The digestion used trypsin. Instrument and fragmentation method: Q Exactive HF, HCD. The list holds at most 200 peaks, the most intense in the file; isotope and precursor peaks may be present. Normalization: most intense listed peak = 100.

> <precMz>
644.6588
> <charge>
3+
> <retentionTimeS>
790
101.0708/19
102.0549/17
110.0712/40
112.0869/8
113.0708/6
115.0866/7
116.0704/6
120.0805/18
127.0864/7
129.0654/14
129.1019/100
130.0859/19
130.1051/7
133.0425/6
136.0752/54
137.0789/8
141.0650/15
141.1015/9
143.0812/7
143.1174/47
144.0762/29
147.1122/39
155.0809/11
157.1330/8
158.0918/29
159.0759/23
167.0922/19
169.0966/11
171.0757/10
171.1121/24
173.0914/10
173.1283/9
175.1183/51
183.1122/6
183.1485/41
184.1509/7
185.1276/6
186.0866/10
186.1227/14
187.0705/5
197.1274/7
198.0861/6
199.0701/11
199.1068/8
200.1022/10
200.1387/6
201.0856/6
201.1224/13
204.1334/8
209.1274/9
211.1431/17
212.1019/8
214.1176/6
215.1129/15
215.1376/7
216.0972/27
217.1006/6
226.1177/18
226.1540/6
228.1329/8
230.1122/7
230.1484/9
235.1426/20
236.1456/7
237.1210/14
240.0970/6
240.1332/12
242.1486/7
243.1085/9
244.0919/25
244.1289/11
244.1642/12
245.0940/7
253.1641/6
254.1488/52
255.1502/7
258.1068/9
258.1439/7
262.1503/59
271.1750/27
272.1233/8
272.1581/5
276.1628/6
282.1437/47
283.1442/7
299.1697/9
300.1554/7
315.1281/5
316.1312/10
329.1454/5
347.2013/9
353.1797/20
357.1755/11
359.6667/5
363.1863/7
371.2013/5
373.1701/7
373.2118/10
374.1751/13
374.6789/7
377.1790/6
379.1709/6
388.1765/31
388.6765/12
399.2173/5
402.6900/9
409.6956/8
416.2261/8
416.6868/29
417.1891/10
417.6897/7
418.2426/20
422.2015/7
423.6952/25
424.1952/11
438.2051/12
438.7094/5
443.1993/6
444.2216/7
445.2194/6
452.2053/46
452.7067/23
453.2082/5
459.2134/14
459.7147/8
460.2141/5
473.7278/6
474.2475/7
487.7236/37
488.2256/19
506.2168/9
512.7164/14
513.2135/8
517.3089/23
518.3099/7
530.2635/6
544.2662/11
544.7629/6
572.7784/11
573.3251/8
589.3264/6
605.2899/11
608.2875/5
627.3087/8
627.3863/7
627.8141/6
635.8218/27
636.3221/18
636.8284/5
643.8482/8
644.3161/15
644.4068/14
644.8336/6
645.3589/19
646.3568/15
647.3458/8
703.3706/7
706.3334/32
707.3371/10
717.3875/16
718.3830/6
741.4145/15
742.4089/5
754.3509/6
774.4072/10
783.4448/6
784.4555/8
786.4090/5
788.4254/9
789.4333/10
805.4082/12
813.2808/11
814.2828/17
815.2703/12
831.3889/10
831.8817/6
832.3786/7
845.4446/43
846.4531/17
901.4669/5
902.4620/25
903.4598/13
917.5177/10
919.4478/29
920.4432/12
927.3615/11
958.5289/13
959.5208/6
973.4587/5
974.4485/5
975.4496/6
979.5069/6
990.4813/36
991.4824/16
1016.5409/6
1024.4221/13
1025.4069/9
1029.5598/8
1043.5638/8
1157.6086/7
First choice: (cam)-AGTHDVHGAALGAAEVAATR, probability 0.60; else AGTHDVH(cam)GAALGAAEVAATR, probability 0.15; else AGTH(cam)DVHGAALGAAEVAATR, probability 0.10
Assigned peaks (top candidate): 101.07: a1 | 102.05: immonium E | 110.07: immonium H | 112.09: immonium R-NH3 | 129.07: b1 | 158.09: a2 | 175.12: y1 | 186.09: b2 | 200.10: int GAA | 226.12: int AAT-H2O | 242.15: int ALG | 244.13: int AAT | 272.12: int AAE | 276.16: y2 | 282.14: int AEV-H2O | 283.14: int AEV-H2O isotope | 300.16: int AEV | 329.15: int GAAE | 347.20: y3 | 379.17: b7-H2O(2+) | 388.18: b7(2+) | 388.68: b7(2+) isotope | 416.69: b8(2+) | 417.19: b8(2+) isotope | 417.69: b8(2+) 2nd isotope | 418.24: y4 | 443.20: b9-H2O(2+) | 452.21: b9(2+) | 452.71: b9(2+) isotope | 453.21: int THDV | 487.72: b10(2+) | 488.23: b10(2+) isotope | 517.31: y5 | 518.31: y5 isotope | 544.27: b11(2+) | 544.76: b11(2+) isotope | 572.78: b12(2+) | 717.39: y7 | 788.43: y8 | 789.43: y8 isotope | 845.44: y9 | 846.45: y9 isotope | 902.46: y19(2+) | 958.53: y10 | 974.45: b10 | 975.45: b10 isotope | 1029.56: y11